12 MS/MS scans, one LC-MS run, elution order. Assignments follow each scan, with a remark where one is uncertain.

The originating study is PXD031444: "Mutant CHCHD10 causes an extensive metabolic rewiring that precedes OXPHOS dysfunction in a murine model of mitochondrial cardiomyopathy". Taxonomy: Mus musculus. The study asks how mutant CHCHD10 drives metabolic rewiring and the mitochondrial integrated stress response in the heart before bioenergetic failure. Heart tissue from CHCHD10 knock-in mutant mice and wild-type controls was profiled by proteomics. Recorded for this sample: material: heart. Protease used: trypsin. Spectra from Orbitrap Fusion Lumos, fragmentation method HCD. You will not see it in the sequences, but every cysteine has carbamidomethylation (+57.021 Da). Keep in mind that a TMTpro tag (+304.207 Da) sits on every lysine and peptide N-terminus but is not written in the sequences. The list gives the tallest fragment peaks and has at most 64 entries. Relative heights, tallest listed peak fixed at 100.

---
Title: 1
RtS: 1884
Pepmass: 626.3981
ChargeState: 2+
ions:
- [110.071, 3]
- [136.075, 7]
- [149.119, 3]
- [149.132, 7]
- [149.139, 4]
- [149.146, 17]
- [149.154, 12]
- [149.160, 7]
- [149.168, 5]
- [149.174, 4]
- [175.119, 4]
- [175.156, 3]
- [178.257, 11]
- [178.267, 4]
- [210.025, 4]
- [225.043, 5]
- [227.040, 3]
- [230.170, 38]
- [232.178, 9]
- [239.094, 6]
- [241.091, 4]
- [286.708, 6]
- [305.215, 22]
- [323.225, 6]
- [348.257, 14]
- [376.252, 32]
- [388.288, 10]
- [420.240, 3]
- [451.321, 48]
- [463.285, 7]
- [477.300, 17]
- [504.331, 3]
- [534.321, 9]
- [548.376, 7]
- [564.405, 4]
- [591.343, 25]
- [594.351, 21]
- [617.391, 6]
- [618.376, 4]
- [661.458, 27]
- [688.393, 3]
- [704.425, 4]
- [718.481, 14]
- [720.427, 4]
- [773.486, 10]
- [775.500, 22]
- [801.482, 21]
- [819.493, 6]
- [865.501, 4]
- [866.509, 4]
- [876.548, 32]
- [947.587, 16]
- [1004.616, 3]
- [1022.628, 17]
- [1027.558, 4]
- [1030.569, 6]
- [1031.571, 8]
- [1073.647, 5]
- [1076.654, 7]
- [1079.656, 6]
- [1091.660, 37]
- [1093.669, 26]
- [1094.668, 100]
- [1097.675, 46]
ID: ATGGPLK
ID confidence: 0.99
Precursor error: -2.2 ppm; Bond coverage: 6 of 6; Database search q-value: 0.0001; Measured neutral mass: 1250.782 Da
Fragment matches: 451.32 [y1 +K], 564.41 [y2 +L], 661.46 [y3 +P], 718.48 [y4 +G], 775.50 [y5 +G], 876.55 [y6 +T], 376.25 [b1 +A], 477.30 [b2 +T], 534.32 [b3 +G], 591.34 [b4 +G], 688.39 [b5 +P], 801.48 [b6 +L], 348.26 [a1], 773.49 [a6], 617.39 [precursor-18(2+)], 305.22 [intact tag]

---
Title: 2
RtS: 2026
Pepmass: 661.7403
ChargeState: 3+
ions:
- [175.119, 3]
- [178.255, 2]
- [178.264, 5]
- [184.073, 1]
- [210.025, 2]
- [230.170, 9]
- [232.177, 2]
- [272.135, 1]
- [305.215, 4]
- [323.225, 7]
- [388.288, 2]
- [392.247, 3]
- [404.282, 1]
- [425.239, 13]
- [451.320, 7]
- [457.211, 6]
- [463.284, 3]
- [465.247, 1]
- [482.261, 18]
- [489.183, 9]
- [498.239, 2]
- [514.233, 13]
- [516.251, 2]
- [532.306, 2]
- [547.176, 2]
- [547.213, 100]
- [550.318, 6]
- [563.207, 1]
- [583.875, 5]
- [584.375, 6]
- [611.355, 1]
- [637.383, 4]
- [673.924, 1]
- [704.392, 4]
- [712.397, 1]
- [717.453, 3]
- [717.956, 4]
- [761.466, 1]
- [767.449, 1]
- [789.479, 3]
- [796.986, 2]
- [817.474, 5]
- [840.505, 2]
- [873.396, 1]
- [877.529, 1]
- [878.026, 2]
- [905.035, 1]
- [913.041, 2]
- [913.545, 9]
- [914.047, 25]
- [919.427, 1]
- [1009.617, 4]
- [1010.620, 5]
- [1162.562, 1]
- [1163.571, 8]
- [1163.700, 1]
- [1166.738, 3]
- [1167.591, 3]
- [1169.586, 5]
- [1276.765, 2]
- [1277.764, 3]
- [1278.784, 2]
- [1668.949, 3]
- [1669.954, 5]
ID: SASPGLPKGEK
ID confidence: 0.90
Precursor error: +0.4 ppm; Bond coverage: 7 of 10; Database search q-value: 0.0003; Measured neutral mass: 1982.199 Da
Fragment matches: 451.32 [y1 +K], 637.38 [y3 +GE], 1166.74 [y5 +PK], 583.88 [y5(2+)], 717.45 [y8(2+) +PGL], 392.25 [b1 +S], 463.28 [b2 +A], 550.32 [b3 +S], 704.39 [b5 +PG], 817.47 [b6 +L], 673.92 [b8(2+) +PK], 532.31 [b3-18], 789.48 [a6], 305.22 [intact tag], 584.38 [y5(2+) iso1], 717.96 [y8(2+) iso1]

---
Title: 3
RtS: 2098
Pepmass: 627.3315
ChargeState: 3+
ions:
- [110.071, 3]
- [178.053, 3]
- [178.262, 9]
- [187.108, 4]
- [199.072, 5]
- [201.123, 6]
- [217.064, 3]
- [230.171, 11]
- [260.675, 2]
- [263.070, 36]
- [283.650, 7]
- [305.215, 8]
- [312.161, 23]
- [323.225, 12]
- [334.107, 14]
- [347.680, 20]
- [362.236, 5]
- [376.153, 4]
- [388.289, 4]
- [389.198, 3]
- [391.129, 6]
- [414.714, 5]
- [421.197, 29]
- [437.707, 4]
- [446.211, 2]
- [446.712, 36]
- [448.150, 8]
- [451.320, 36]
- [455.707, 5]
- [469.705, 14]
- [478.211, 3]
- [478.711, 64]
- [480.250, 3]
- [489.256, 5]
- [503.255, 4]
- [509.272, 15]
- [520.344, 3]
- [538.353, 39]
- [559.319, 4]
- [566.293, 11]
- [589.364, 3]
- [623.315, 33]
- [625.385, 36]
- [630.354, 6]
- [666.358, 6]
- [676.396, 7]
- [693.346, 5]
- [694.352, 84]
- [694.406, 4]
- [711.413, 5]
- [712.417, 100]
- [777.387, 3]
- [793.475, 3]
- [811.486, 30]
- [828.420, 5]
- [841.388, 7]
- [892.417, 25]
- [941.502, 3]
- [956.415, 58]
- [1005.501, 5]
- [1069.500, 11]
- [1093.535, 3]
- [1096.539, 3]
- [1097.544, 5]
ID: GM[Oxidation]GGAM[Oxidation]DLVSSSK
ID confidence: 0.99
Precursor error: +2.7 ppm; Bond coverage: 12 of 12; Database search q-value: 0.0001; Measured neutral mass: 1878.973 Da
Fragment matches: 451.32 [y1 +K], 538.35 [y2 +S], 625.39 [y3 +S], 712.42 [y4 +S], 811.49 [y5 +V], 362.24 [b1 +G], 509.27 [b2 +M[Oxidation]], 566.29 [b3 +G], 623.32 [b4 +G], 694.35 [b5 +A], 841.39 [b6 +M[Oxidation]], 956.42 [b7 +D], 1069.50 [b8 +L], 520.34 [y2-18], 260.68 [y2-18(2+)], 694.41 [y4-18], 793.48 [y5-18], 559.32 [b4-64], 630.35 [b5-64], 777.39 [b6-64], 892.42 [b7-64], 1005.50 [b8-64], 666.36 [a5], 187.11 [internal-VS], 263.07 [internal-M[Oxidation]D], 334.11 [internal-AM[Oxidation]D], 376.15 [internal-M[Oxidation]DL], 391.13 [internal-GAM[Oxidation]D], 305.22 [intact tag]

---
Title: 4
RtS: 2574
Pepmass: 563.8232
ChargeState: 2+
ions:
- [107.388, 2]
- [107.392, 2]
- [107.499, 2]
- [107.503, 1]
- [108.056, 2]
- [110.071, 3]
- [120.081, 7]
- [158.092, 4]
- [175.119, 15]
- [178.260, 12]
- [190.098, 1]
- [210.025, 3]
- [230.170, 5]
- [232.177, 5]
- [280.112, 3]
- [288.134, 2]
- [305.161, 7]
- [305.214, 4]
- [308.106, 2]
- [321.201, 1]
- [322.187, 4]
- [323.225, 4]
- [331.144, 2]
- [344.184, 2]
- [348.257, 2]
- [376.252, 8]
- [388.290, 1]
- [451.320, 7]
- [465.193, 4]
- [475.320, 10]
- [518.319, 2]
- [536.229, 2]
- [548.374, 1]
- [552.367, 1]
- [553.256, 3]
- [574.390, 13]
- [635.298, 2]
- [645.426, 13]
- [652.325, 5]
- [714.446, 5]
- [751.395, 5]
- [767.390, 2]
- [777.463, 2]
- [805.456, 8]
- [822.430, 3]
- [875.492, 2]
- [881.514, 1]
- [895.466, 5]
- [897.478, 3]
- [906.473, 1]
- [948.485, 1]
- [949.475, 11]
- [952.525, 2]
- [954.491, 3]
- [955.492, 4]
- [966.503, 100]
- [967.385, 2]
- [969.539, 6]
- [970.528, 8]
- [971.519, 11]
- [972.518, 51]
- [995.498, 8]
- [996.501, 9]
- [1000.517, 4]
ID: AVVACFR
ID confidence: 0.99
Precursor error: +2.6 ppm; Bond coverage: 6 of 6; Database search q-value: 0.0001; Measured neutral mass: 1125.632 Da
Fragment matches: 175.12 [y1 +R], 322.19 [y2 +F], 553.26 [y4 +AC], 652.33 [y5 +V], 751.40 [y6 +V], 376.25 [b1 +A], 475.32 [b2 +V], 574.39 [b3 +V], 645.43 [b4 +A], 805.46 [b5 +C], 952.53 [b6 +F], 158.09 [y1-17], 305.16 [y2-17], 465.19 [y3-17], 536.23 [y4-17], 635.30 [y5-17], 348.26 [a1], 777.46 [a5], 331.14 [internal-VAC], 120.08 [immonium F], 305.21 [intact tag]

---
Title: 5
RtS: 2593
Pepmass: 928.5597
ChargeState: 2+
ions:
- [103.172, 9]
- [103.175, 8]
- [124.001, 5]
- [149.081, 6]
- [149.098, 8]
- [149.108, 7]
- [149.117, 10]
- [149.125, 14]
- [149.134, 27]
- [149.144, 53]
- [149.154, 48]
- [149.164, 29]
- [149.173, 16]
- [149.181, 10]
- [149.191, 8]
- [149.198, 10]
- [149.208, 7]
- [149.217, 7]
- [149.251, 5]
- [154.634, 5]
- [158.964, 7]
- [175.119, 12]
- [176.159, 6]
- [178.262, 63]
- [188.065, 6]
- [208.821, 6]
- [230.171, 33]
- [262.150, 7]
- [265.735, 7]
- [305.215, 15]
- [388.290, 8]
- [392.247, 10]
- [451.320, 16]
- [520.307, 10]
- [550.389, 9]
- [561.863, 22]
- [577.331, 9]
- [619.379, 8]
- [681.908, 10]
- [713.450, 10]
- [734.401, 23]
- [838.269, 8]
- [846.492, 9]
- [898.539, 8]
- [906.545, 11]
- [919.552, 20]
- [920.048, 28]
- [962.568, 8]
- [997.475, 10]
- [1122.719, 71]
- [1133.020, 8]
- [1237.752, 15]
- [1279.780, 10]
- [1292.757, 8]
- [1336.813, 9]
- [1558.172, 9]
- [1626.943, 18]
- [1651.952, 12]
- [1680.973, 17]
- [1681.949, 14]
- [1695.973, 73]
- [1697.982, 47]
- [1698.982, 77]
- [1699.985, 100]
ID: SQVDKLTLTSR
ID confidence: 0.99
Precursor error: +1.3 ppm; Bond coverage: 7 of 10; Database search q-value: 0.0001; Measured neutral mass: 1855.105 Da
Fragment matches: 175.12 [y1 +R], 262.15 [y2 +S], 577.33 [y5 +TLT], 1122.72 [y7 +KL], 561.86 [y7(2+)], 1237.75 [y8 +D], 1336.81 [y9 +V], 392.25 [b1 +S], 520.31 [b2 +Q], 619.38 [b3 +V], 734.40 [b4 +D], 1279.78 [b6 +KL], 919.55 [precursor-18(2+)], 920.05 [precursor-17(2+)], 305.22 [intact tag]

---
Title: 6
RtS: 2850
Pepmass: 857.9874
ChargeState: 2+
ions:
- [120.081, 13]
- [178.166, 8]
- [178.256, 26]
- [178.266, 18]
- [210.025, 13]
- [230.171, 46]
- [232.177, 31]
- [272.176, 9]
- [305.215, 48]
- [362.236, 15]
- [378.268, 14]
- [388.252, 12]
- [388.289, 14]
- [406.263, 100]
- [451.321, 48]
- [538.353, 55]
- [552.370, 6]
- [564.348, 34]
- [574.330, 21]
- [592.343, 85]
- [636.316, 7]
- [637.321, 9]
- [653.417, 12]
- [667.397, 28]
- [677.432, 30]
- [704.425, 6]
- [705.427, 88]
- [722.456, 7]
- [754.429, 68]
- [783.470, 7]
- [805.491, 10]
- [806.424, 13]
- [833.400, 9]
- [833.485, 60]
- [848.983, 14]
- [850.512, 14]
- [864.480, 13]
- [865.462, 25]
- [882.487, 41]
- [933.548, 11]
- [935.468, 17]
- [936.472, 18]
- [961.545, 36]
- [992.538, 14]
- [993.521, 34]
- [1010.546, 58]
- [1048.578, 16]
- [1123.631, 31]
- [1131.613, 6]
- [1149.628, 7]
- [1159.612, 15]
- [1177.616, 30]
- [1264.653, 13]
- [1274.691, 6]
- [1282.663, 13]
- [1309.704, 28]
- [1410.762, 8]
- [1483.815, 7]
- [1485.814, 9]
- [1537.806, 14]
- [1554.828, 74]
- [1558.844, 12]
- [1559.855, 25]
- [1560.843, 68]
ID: TWIQQSESK
ID confidence: 0.99
Precursor error: +3.2 ppm; Bond coverage: 8 of 8; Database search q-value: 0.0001; Measured neutral mass: 1713.960 Da
Fragment matches: 451.32 [y1 +K], 538.35 [y2 +S], 667.40 [y3 +E], 754.43 [y4 +S], 882.49 [y5 +Q], 1010.55 [y6 +Q], 1123.63 [y7 +I], 1309.70 [y8 +W], 406.26 [b1 +T], 592.34 [b2 +W], 705.43 [b3 +I], 833.49 [b4 +Q], 961.55 [b5 +Q], 1048.58 [b6 +S], 1177.62 [b7 +E], 1264.65 [b8 +S], 864.48 [y5-18], 865.46 [y5-17], 992.54 [y6-18], 993.52 [y6-17], 574.33 [b2-18], 1159.61 [b7-18], 378.27 [a1], 564.35 [a2], 677.43 [a3], 805.49 [a4], 933.55 [a5], 1149.63 [a7], 848.98 [precursor-18(2+)], 305.22 [intact tag]

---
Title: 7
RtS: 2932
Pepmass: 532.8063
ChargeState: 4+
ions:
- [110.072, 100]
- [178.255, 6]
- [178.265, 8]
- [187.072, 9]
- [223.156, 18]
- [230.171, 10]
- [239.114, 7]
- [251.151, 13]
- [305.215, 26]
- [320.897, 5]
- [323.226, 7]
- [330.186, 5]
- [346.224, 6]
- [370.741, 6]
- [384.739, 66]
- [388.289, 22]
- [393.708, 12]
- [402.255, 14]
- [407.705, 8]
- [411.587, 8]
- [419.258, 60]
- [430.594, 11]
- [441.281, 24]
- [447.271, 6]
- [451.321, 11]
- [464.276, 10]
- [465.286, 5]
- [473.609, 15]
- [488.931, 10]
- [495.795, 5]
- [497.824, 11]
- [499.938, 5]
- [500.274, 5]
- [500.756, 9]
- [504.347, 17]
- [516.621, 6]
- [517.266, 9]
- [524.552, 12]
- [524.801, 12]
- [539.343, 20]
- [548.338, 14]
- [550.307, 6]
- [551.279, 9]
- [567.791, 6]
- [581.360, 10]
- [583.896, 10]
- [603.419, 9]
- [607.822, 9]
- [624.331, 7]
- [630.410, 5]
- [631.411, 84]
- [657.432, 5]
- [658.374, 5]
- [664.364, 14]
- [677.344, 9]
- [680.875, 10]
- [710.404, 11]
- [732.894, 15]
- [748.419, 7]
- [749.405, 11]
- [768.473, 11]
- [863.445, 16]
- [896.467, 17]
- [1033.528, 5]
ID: IVNHAVVNEDPNAK
ID confidence: 0.60
Measured neutral mass: 2127.196 Da
Fragment matches: 451.32 [y1 +K], 680.88 [y10(2+)], 749.41 [y11(2+) +H], 499.94 [y11(3+)], 631.41 [b3 +IVN], 768.47 [b4 +H], 384.74 [b4(2+)], 504.35 [y2-18], 603.42 [a3], 110.07 [immonium H], 305.22 [intact tag], 500.27 [y11(3+) iso1]

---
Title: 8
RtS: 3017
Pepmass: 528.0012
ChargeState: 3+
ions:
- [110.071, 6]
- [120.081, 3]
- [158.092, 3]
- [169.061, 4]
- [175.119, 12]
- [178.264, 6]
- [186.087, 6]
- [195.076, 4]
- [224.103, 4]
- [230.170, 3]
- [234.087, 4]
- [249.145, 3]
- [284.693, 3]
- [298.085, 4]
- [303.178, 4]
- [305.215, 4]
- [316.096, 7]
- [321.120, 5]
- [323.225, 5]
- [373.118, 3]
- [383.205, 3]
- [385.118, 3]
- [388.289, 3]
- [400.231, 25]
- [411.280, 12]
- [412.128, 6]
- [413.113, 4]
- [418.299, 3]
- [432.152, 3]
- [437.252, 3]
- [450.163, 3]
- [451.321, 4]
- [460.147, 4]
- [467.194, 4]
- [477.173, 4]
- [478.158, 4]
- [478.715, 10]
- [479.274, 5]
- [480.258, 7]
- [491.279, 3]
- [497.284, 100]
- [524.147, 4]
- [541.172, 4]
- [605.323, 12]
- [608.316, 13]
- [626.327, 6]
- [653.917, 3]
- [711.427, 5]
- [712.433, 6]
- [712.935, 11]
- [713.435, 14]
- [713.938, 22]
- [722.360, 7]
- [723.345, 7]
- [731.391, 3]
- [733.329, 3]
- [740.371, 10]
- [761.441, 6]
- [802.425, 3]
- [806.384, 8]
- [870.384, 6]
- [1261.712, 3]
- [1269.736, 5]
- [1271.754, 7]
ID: LVEDLKTR
ID confidence: 0.85
Precursor error: +4.5 ppm; Bond coverage: 4 of 7; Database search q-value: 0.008; Measured neutral mass: 1580.982 Da
Fragment matches: 175.12 [y1 +R], 411.28 [y4(2+) +LKT], 418.30 [b1 +L], 761.44 [b4 +VED], 653.92 [b6(2+) +LK], 158.09 [y1-17], 305.22 [intact tag]

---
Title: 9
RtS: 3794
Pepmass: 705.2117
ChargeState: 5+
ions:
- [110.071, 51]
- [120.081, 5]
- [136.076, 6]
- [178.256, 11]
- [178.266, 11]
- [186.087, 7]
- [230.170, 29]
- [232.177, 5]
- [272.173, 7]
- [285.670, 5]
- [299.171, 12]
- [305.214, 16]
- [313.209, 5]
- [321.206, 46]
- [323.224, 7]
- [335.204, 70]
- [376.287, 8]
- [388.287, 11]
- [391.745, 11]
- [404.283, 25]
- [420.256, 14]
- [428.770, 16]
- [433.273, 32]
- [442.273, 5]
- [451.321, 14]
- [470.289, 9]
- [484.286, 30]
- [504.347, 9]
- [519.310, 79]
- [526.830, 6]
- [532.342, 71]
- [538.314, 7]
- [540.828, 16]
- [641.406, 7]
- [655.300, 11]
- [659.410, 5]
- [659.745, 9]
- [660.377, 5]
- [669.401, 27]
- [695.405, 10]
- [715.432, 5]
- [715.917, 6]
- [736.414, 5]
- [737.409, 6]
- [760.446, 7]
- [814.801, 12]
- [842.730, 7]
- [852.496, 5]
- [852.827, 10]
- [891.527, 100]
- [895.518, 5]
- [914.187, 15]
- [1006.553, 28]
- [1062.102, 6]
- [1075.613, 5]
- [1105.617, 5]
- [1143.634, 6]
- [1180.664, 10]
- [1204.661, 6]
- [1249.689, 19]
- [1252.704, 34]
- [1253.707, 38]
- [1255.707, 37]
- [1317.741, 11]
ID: QVHIGQLYSTDKLIIENQEKPR
ID confidence: 0.99
Precursor error: +1.0 ppm; Bond coverage: 15 of 21; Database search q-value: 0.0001; Measured neutral mass: 3521.022 Da
Fragment matches: 272.17 [y2 +PR], 1075.61 [y6], 538.31 [y6(2+)], 1204.66 [y7 +E], 1317.74 [y8 +I], 715.92 [y9(2+) +I], 659.41 [y11(3+) +KL], 760.45 [y14(3+) +STD], 814.80 [y15(3+) +Y], 852.50 [y16(3+) +L], 914.19 [y18(3+) +GQ], 433.27 [b1 +Q], 532.34 [b2 +V], 669.40 [b3 +H], 335.20 [b3(2+)], 391.75 [b4(2+) +I], 420.26 [b5(2+) +G], 484.29 [b6(2+) +Q], 540.83 [b7(2+) +L], 660.38 [b12(3+)], 504.35 [a2], 641.41 [a3], 299.17 [internal-IGQ], 736.41 [internal-STDK], 110.07 [immonium H], 136.08 [immonium Y], 305.21 [intact tag], 659.75 [y11(3+) iso1], 852.83 [y16(3+) iso1]

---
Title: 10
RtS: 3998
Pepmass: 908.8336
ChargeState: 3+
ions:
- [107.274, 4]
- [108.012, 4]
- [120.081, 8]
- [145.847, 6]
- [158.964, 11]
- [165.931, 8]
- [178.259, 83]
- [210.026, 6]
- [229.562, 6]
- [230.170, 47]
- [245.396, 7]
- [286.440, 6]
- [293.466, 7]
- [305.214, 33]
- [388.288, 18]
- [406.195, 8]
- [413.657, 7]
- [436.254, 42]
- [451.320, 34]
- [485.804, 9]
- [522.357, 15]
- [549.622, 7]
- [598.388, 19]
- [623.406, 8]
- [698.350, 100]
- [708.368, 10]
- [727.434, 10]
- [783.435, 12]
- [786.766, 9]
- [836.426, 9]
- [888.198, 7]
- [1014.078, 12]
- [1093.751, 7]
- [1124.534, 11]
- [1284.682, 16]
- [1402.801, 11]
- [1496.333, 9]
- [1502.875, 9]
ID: MFDPSGQGVVNKEEFK
ID confidence: 0.90
Precursor error: +0.6 ppm; Bond coverage: 6 of 15; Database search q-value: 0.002; Measured neutral mass: 2723.479 Da
Fragment matches: 451.32 [y1 +K], 598.39 [y2 +F], 727.43 [y3 +E], 1014.08 [y13(2+)], 436.25 [b1 +M], 698.35 [b3 +FD], 1124.53 [b8], 120.08 [immonium F], 305.21 [intact tag]

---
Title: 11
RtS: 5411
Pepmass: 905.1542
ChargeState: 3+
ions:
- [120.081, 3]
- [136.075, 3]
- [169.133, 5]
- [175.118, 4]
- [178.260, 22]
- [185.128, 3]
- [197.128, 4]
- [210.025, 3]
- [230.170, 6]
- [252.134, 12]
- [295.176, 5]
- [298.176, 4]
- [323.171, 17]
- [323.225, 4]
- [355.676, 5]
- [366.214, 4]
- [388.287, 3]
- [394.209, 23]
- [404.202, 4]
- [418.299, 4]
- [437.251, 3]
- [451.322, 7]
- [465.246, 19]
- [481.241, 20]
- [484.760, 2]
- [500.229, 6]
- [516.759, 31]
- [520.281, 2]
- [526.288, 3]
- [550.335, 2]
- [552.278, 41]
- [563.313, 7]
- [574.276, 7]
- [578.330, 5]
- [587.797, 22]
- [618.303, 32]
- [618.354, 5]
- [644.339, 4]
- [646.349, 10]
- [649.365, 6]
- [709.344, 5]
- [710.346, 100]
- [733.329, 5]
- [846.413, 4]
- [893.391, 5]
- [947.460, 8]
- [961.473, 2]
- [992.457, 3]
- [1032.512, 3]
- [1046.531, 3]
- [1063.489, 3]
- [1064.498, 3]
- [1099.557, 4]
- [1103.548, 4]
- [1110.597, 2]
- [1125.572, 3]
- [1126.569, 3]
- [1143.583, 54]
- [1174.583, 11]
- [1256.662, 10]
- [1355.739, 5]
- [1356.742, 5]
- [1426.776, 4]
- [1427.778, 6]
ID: NSGM[Oxidation]PPGAAAIAVLPVTLDTPMNR
ID confidence: 0.99
Precursor error: +5.3 ppm; Bond coverage: 16 of 23; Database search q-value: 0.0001; Measured neutral mass: 2712.441 Da
Fragment matches: 175.12 [y1 +R], 618.30 [y5], 733.33 [y6 +D], 846.41 [y7 +L], 947.46 [y8 +T], 1046.53 [y9 +V], 1143.58 [y10 +P], 1256.66 [y11 +L], 1355.74 [y12 +V], 1426.78 [y13 +A], 563.31 [b3 +NSG], 710.35 [b4 +M[Oxidation]], 961.47 [b7 +PPG], 1032.51 [b8 +A], 1103.55 [b9 +A], 1174.58 [b10 +A], 500.23 [y4-17], 1125.57 [y10-18], 646.35 [b4-64], 169.13 [internal-PV-28], 185.13 [internal-AI], 197.13 [internal-PV], 252.13 [internal-PPG], 298.18 [internal-PVT], 323.17 [internal-PPGA], 394.21 [internal-PPGAA], 465.25 [internal-PPGAAA], 526.29 [internal-PVTLD], 1126.57 [y10-18 iso1], 1356.74 [y12 iso1], 1427.78 [y13 iso1]

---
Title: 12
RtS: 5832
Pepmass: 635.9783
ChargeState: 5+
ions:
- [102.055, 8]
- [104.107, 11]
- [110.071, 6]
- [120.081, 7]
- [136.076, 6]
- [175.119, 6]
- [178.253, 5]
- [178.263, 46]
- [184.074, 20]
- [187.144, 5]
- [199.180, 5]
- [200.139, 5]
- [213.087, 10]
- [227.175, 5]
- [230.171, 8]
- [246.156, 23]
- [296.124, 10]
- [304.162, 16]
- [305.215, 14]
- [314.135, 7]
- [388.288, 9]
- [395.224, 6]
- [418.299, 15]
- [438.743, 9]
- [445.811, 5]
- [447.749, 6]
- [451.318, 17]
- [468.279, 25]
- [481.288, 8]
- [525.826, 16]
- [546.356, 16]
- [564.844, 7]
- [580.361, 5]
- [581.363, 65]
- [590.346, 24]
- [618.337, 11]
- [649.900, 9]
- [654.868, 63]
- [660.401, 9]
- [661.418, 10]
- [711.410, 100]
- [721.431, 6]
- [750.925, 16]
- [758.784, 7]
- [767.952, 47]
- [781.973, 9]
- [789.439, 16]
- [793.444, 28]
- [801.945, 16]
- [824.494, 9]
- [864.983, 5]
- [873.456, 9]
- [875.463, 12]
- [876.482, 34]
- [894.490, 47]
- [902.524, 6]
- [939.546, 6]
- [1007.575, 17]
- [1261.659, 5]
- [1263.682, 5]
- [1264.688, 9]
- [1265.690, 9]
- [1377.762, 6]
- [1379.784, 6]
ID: LQNEILKDLSDGIHVVKDAR
ID confidence: 0.99
Precursor error: +0.2 ppm; Bond coverage: 12 of 19; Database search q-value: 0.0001; Measured neutral mass: 3174.855 Da
Fragment matches: 175.12 [y1 +R], 246.16 [y2 +A], 564.84 [y7(2+)], 649.90 [y9(2+) +GI], 750.93 [y11(2+) +SD], 864.98 [y13(2+) +DL], 758.78 [y15(3+) +LK], 1379.78 [y19(2+)], 418.30 [b1 +L], 546.36 [b2 +Q], 660.40 [b3 +N], 789.44 [b4 +E], 902.52 [b5 +I], 781.97 [b8(2+) +LKD], 939.55 [b11(2+) +LSD], 102.06 [immonium E], 110.07 [immonium H], 305.22 [intact tag]